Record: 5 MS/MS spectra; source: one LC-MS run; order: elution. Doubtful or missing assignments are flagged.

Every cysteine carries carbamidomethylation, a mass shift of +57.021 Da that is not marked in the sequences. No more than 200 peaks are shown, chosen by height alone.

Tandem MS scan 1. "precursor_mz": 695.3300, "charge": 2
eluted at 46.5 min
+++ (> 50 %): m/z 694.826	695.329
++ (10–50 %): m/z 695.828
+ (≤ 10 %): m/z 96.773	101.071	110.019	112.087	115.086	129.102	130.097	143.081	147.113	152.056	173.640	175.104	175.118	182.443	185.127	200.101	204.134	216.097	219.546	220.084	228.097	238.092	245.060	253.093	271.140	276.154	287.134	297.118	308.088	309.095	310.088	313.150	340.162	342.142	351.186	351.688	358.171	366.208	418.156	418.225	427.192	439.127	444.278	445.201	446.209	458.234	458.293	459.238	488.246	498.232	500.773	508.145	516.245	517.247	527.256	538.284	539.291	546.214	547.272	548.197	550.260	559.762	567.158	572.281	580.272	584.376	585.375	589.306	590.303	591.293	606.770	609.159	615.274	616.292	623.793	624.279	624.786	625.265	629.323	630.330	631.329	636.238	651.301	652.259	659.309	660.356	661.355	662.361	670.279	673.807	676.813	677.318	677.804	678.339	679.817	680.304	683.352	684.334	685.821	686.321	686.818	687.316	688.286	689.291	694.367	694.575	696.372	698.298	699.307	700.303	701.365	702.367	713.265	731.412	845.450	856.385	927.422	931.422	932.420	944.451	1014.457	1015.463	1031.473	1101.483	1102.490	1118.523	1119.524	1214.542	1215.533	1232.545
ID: AAQSSAGDSRPGER isolated at M+1
Conf.: near certain, 99%
Could also be: nothing close
Formula: C53H89N21O23
Theoretical neutral mass: 1387.6440 Da
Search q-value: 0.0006
Marked peaks: immonium Q 101.071; immonium R-NH3 112.087; a2 115.086; b2 143.081; y1 175.118; int(AQ) 200.101; int(QS) 216.097; b3 271.140; y2-NH3 287.134; b4-H2O 340.162; b4 358.171; b5-H2O 427.192; b5 445.201; y4 458.234; y4 isotope 459.238; a6 488.246; b6-H2O 498.232; b6 516.245; b6 isotope 517.247; y11++ 559.762; y12-NH3++ 615.274; y12++ 623.793; y13++ 659.309; b8-H2O 670.279; y6-H2O 683.352; y6-NH3 684.334; p-H2O++ 685.821; p-H2O++ isotope 686.321; p-H2O++ 2nd isotope 686.818; p-H2O++ 3rd isotope 687.316; b8 688.286; b8 isotope 689.291; p++ 694.826; p++ isotope 695.329; p++ 2nd isotope 695.828; y6 701.365; y6 isotope 702.367; y8-NH3 856.385; y9-NH3 927.422; b10 931.422; b10 isotope 932.420; y9 944.451; y10-NH3 1014.457; y10-NH3 isotope 1015.463; y10 1031.473; y11-NH3 1101.483; y11-NH3 isotope 1102.490; y11 1118.523; y11 isotope 1119.524; b13 1214.542

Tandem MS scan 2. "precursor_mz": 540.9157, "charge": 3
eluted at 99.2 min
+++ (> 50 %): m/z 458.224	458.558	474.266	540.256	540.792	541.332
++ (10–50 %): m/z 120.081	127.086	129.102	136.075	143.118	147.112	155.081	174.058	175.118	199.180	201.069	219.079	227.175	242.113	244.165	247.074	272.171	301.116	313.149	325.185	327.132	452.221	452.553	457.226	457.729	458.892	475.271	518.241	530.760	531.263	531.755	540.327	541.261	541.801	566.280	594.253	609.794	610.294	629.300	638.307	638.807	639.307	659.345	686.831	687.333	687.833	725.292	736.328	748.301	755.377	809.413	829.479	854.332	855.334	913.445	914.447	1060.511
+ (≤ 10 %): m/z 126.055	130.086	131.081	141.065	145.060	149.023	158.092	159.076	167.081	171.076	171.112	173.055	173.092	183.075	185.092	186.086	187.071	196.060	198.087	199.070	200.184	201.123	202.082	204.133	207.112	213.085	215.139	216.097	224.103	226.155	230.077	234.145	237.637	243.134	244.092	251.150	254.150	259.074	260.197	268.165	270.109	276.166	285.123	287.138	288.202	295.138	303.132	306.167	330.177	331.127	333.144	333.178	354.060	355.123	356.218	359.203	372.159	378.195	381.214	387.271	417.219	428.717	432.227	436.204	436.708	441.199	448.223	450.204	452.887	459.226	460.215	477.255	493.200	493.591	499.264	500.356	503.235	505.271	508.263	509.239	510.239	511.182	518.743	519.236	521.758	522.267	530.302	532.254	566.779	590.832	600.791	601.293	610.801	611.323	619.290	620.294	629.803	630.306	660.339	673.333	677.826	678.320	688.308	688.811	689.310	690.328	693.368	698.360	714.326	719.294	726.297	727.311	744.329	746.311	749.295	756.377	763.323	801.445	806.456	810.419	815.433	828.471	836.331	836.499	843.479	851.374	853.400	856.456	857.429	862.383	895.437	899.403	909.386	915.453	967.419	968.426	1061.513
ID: MDPGSAFGTGSHPTTR isolated at M+2
Conf.: near certain, 99%
Could also be: nothing close
Formula: C67H103N21O24S
Theoretical neutral mass: 1617.7206 Da
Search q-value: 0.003
Marked peaks: immonium F 120.081; y1-NH3 158.092; y1 175.118; int(GSA-H2O) 198.087; int(GSA) 216.097; a2 219.079; int(PGS-H2O) 224.103; y4++ 237.637; int(PGS) 242.113; b2 247.074; int(DPG) 270.109; y2 276.166; y5++ 306.167; int(PGSA) 313.149; y3-H2O 359.203; y7++ 378.195; y8++ 428.717; y9-H2O++ 448.223; y9++ 457.226; y9++ isotope 457.729; y14+++ 458.224; y14+++ isotope 458.558; y14+++ 2nd isotope 458.892; y14+++ 3rd isotope 459.226; int(PGSAF) 460.215; y4 474.266; y4 isotope 475.271; y10-H2O++ 521.758; y10++ 530.760; y10++ isotope 531.263; y11++ 566.280; y11++ isotope 566.779; y12-H2O++ 600.791; y12-H2O++ isotope 601.293; y12++ 609.794; y12++ isotope 610.294; y12++ 2nd isotope 610.801; y5 611.323; y13-H2O++ 629.300; y13-H2O++ isotope 629.803; y13-H2O++ 2nd isotope 630.306; y13++ 638.307; y13++ isotope 638.807; y13++ 2nd isotope 639.307; y14-H2O++ 677.826; y14-NH3++ 678.320; y14++ 686.831; y14++ isotope 687.333; y14++ 2nd isotope 687.833; y6 698.360; y7 755.377; y7 isotope 756.377; y9-H2O 895.437; y9 913.445; y9 isotope 914.447; y9 2nd isotope 915.453; y10 1060.511; y10 isotope 1061.513

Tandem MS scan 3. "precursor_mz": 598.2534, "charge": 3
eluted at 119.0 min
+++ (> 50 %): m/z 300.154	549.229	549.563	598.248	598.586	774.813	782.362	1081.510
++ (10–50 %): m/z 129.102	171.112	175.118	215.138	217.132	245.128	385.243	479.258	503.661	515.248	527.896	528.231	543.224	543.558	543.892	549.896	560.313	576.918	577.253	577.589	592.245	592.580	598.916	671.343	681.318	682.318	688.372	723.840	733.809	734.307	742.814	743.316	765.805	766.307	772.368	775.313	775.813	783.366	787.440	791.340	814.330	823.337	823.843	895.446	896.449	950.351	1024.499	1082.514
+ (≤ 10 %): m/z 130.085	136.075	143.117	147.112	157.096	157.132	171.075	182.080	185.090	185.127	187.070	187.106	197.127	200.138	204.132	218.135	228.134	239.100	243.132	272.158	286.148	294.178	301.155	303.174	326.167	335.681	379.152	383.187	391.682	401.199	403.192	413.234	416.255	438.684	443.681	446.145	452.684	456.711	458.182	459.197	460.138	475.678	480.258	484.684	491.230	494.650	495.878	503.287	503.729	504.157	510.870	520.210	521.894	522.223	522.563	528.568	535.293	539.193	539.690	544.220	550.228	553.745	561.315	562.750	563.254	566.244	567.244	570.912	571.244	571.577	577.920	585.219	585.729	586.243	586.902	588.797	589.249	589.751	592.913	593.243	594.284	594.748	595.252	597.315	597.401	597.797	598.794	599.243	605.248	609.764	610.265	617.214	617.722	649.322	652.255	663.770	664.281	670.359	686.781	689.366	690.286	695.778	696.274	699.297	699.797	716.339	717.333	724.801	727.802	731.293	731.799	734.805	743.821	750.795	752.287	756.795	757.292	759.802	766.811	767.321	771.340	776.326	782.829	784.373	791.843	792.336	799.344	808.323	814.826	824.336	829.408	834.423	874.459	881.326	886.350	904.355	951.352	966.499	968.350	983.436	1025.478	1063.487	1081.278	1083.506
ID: FPSASDM(ox)ESVQGSIQR with a calcium ion in place of two protons (+37.947 Da) (unlocalised)
Conf.: very likely, 90%
Could also be: nothing close
Marked peaks: y1 175.118; a2 217.132; a2 isotope 218.135; b2 245.128; y2-NH3 286.148; y2 303.174; y6-H2O++ 335.681; b4 403.192; y3 416.255; int(PSASD) 458.182; y4 503.287; y15+++ 549.229; y15+++ isotope 549.563; y15+++ 2nd isotope 549.896; y15+++ 3rd isotope 550.228; y5 560.313; y5 isotope 561.315; y10-CH4SO++ 562.750; y10-CH4SO++ isotope 563.254; p-CH4SO+++ 576.918; a6 577.253; y10-NH3++ 586.243; p-H2O+++ 592.245; p-H2O+++ isotope 592.580; p-H2O+++ 2nd isotope 592.913; p-H2O+++ 3rd isotope 593.243; y10++ 594.748; y10++ isotope 595.252; p+++ 598.248; p+++ isotope 598.586; p+++ 2nd isotope 598.916; b6 605.248; y11++ 652.255; y6-H2O 670.359; y6-NH3 671.343; y12-H2O++ 686.781; y6 688.372; y12++ 695.778; y12++ isotope 696.274; y13-CH4SO++ 699.297; y13-CH4SO++ isotope 699.797; y13++ 731.293; y13++ isotope 731.799; y14-CH4SO++ 742.814; y14-CH4SO++ isotope 743.316; y14-CH4SO++ 2nd isotope 743.821; b7 752.287; y14-H2O++ 765.805; y14-H2O++ isotope 766.307; y14-H2O++ 2nd isotope 766.811; y14++ 774.813; y14++ isotope 775.313; y14++ 2nd isotope 775.813; y7 787.440; y15-CH4SO++ 791.340; y15-CH4SO++ isotope 791.843; y15-H2O++ 814.330; y15-H2O++ isotope 814.826; y15++ 823.337; y15++ isotope 823.843; y8 874.459

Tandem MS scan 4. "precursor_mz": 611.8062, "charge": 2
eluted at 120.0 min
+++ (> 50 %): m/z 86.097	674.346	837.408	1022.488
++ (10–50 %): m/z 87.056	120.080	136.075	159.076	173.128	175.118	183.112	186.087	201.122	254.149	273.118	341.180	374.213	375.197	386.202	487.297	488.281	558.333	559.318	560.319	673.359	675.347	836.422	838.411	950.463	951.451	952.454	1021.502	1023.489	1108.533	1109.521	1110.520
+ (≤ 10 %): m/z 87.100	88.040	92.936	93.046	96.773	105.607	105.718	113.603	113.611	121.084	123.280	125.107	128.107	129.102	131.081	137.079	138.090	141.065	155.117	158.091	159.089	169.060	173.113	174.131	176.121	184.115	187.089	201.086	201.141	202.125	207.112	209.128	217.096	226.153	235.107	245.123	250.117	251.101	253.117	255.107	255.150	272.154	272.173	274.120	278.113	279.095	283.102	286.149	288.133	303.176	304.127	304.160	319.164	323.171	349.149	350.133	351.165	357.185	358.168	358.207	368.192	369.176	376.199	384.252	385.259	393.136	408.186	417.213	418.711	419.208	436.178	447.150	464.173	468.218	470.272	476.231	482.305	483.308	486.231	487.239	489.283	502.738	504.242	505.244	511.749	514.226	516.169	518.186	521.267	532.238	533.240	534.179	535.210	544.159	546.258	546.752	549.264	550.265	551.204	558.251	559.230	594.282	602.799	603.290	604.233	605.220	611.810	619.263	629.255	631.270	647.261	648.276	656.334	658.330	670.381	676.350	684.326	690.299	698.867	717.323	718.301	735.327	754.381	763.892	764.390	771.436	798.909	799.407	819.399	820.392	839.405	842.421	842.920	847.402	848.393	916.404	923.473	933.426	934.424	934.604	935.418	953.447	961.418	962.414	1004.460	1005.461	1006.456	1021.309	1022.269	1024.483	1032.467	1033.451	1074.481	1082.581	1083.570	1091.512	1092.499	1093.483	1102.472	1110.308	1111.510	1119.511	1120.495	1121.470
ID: LSANYDAIAQ(deam)R
Conf.: very likely, 95%
Could also be: nothing close
Formula: C52H83N15O19
Theoretical neutral mass: 1221.5990 Da
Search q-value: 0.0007
Marked peaks: immonium L/I 86.097; immonium N 87.056; immonium L/I isotope 87.100; immonium D 88.040; int(SA-CO) 131.081; immonium Y 136.075; immonium Y isotope 137.079; int(SA-H2O) 141.065; y1-NH3 158.091; int(SA) 159.076; a2 173.128; a2 isotope 174.131; y1 175.118; y1 isotope 176.121; b2-H2O 183.112; b2-H2O isotope 184.115; int(AN) 186.087; int(AN) isotope 187.089; int(AQ(deam)) 201.086; b2 201.122; b2 isotope 202.125; int(NY-CO) 250.117; int(YD-CO) 251.101; b3-H2O 254.149; int(SAN-H2O) 255.107; b3-H2O isotope 255.150; int(SAN) 273.118; int(SAN) isotope 274.120; int(NY) 278.113; int(YD) 279.095; y2-H2O 286.149; y2 304.160; int(ANY) 349.149; int(YDA) 350.133; y3-H2O 357.185; y3-NH3 358.168; a4 358.207; b4-H2O 368.192; b4-NH3 369.176; y3 375.197; y3 isotope 376.199; b4 386.202; int(NYD) 393.136; int(SANY) 436.178; int(ANYD) 464.173; y4-H2O 470.272; y8++ 476.231; y4 488.281; y4 isotope 489.283; y9-H2O++ 502.738; y9++ 511.749; a5 521.267; b5-NH3 532.238; b5-NH3 isotope 533.240; y10-H2O++ 546.258; y10-NH3++ 546.752; b5 549.264; b5 isotope 550.265; y5 559.318; y5 isotope 560.319; p-H2O++ 602.799; p-NH3++ 603.290; b6-NH3 647.261; y6-H2O 656.334; y6 674.346; y6 isotope 675.347; y6 2nd isotope 676.350; b7-H2O 717.323; b7-NH3 718.301; b7 735.327; y7-H2O 819.399; y7 837.408; y7 isotope 838.411; y8-NH3 934.424; y8 951.451; y8 isotope 952.454; y9-NH3 1005.461; y9-NH3 isotope 1006.456; y9 1022.488; y9 isotope 1023.489; y10-H2O 1091.512; y10-NH3 1092.499; y10 1109.521; y10 isotope 1110.520

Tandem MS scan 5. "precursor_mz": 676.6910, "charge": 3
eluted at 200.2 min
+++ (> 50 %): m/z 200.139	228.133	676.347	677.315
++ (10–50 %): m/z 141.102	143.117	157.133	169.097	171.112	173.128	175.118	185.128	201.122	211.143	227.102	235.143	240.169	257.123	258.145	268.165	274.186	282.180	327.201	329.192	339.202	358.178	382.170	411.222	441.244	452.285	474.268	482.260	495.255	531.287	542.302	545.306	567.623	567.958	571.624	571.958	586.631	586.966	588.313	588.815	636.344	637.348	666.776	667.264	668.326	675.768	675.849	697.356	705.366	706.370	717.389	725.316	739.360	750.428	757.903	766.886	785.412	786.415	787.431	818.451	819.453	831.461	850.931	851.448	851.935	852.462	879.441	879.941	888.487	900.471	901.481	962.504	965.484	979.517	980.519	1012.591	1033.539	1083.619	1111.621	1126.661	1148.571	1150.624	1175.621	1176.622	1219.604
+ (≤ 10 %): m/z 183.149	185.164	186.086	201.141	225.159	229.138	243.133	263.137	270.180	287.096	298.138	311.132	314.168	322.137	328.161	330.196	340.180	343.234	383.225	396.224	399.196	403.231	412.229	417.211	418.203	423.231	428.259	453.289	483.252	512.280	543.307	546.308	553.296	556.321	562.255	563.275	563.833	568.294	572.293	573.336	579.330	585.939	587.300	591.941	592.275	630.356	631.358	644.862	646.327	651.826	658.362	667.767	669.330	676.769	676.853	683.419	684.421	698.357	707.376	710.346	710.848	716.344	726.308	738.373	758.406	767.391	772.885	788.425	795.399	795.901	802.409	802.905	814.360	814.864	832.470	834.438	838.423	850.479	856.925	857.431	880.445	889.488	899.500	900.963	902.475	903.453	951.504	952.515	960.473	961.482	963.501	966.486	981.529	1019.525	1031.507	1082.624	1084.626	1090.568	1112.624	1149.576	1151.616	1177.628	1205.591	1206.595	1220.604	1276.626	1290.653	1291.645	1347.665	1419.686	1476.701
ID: AIANAAPELPLM(ox)LYNVPGR isolated at M+2
Conf.: toss-up, 55%
Could also be: AIAN(deam)AAPELPLM(ox)LYNVPGR isolated at M+1 (long shot, 35%)
Marked peaks under the best match: a2 157.133; y1 175.118; b2 185.128; int(ANA) 257.123; int(APE) 298.138; int(ANAA) 328.161; y3 329.192; y3 isotope 330.196; int(PLM(ox)) 358.178; int(APEL) 411.222; int(APEL) isotope 412.229; b5-H2O 423.231; y4 428.259; b5 441.244; b6-NH3 495.255; b6 512.280; y5 542.302; y5 isotope 543.307; y10++ 588.313; y10++ isotope 588.815; y11-NH3++ 636.344; int(PELPLM(ox)) 697.356; int(PELPLM(ox)) isotope 698.357; y6 705.366; y6 isotope 706.370; y6 2nd isotope 707.376; b8 738.373; y13++ 757.903; y13++ isotope 758.406; y7 818.451; y7 isotope 819.453; b9-NH3 834.438; y8-CH4SO 901.481; y8 965.484; y8 isotope 966.486; y10-CH4SO 1111.621; y10-CH4SO isotope 1112.624; y10 1175.621; y10 isotope 1176.622; y10 2nd isotope 1177.628

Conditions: The peptides result from digestion with trypsin. For these measurements the instrument was Q Exactive and fragmentation was done by HCD.